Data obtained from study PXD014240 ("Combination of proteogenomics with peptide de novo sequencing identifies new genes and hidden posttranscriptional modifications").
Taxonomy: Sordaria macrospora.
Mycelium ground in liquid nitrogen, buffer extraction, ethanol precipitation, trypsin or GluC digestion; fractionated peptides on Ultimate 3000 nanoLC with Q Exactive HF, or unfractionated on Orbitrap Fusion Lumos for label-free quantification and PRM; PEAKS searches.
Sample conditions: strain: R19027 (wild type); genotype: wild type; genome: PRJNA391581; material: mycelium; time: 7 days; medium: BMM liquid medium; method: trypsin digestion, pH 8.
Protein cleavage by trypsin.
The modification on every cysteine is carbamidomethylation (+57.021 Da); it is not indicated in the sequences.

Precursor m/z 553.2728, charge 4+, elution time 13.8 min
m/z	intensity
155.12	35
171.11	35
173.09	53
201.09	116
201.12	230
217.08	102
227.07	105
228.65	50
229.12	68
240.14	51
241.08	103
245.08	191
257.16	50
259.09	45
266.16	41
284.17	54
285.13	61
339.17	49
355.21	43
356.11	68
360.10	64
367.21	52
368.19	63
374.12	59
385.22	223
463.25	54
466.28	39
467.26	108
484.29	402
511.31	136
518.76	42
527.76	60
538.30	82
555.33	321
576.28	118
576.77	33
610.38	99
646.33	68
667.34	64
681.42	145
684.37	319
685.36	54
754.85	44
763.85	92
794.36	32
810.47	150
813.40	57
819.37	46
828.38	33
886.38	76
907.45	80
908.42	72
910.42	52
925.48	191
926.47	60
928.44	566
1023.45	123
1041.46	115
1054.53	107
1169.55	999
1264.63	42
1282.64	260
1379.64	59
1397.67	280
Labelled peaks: [(284.17, "y2"), (355.21, "y3"), (511.31, "y4"), (610.38, "y5"), (681.42, "y6"), (810.47, "y7"), (925.48, "y8"), (463.25, "y8^2"), (1054.53, "y9"), (527.76, "y9^2"), (1169.55, "y10"), (1282.64, "y11"), (1397.67, "y12"), (763.85, "y13^2"), (828.38, "y14^2"), (257.16, "b2"), (385.22, "b3"), (484.29, "b4"), (555.33, "b5"), (684.37, "b6"), (813.40, "b7"), (928.44, "b8"), (266.16, "y2-H2O"), (518.76, "y9-H2O^2"), (576.28, "y10-H2O^2"), (576.77, "y10-NH3^2"), (1264.63, "y11-H2O"), (1379.64, "y12-H2O"), (754.85, "y13-H2O^2"), (819.37, "y14-H2O^2"), (240.14, "b2-NH3"), (367.21, "b3-H2O"), (368.19, "b3-NH3"), (466.28, "b4-H2O"), (467.26, "b4-NH3"), (538.30, "b5-NH3"), (667.34, "b6-NH3"), (910.42, "b8-H2O"), (171.11, "int VA"), (173.09, "int AE-CO"), (201.09, "int AE"), (201.12, "int DI-CO"), (217.08, "int ED-CO"), (227.07, "int ED-H2O"), (229.12, "int DI"), (241.08, "int EE-H2O"), (245.08, "int ED"), (259.09, "int EE"), (356.11, "int EED-H2O"), (360.10, "int DED"), (374.12, "int EED")]
Peptide call: KQQVAEEDIDEDEAVRAHK [almost certain, 99%]
Modifications: none; Formula: C91H148N28O36; Theoretical neutral mass: 2209.0611 Da; Error: +0.4 ppm; Explained intensity: 89%; Protein: DUF7721 domain-containing protein (SMACR_00186, A0A8S9A4J2); Protein positions: 104-122; Measured neutral mass: 2209.062 Da; Stretches of unproven order: K1-Q2, H18-K19